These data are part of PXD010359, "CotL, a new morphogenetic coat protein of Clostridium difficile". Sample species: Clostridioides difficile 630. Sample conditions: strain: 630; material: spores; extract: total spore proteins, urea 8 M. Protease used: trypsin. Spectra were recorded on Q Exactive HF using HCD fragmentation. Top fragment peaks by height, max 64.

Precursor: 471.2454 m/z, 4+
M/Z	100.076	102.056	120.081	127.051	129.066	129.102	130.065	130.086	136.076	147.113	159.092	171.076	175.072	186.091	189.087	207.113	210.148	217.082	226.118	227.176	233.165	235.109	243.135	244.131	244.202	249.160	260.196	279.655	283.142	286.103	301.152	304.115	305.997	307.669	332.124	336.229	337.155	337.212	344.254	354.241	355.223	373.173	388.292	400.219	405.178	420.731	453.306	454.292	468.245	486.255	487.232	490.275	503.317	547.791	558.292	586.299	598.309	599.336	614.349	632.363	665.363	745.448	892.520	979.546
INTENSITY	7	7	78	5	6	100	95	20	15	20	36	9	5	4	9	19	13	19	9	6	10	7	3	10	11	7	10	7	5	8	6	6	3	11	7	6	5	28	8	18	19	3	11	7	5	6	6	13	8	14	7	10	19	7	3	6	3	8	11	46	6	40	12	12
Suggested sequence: VKGDWTTDSFIEDKIK
Estimated probability: 99%
Theoretical neutral mass: 1880.9520 Da
Precursor error: +0.3 ppm
Bond coverage: 12 of 15
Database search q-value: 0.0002
Observed mass: 1880.952 Da
Assigned peaks:
E immonium	102.056
F immonium	120.081
y1-H2O	129.102
y1-NH3	130.086
y1	147.113
W immonium	159.092
y2	260.196
int(TDS-H2O)	286.103
int(KGD)	301.152
int(TDS)	304.115
int(EDK)	373.173
y3	388.292
b4	400.219
int(IEDK)	486.255
int(KGDW)	487.232
y8++	490.275
y4	503.317
y9++	547.791
b5	586.299
y10++	598.309
y5-H2O	614.349
y5	632.363
y6	745.448
y7	892.520
y8	979.546